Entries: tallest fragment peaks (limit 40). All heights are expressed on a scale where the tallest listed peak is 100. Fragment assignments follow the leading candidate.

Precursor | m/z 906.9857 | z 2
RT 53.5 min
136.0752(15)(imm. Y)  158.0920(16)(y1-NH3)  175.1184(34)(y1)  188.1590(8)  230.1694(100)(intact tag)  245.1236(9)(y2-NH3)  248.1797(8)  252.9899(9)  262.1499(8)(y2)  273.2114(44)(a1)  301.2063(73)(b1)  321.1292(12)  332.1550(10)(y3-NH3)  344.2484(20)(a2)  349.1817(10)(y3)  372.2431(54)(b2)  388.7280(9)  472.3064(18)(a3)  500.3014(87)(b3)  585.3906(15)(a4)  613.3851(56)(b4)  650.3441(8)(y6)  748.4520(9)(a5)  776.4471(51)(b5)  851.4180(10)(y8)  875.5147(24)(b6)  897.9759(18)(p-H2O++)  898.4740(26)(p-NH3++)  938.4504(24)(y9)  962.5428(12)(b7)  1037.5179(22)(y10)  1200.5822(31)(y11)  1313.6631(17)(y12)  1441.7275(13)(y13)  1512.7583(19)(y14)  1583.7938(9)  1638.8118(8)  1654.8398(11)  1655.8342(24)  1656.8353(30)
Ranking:
1. [+229.1629]-AAQLYVSSNSTLSSR - 99%
Theoretical neutral mass: 1811.9580 Da
Share of listed intensity explained: 87%
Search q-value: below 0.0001
From protein: G patch domain-containing protein 1 (Gpatch1, Q9DBM1)
Species: Mus musculus

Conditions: The material is from Mus musculus. Conditions of this sample: material: CD4+ T cell blasts; extract: streptavidin affinity purification; mixed: p110δ-AviTag vs control pull-down, unstimulated vs TCR-stimulated. Protein cleavage by trypsin. Fragmentation: HCD; instrument: Q Exactive Plus.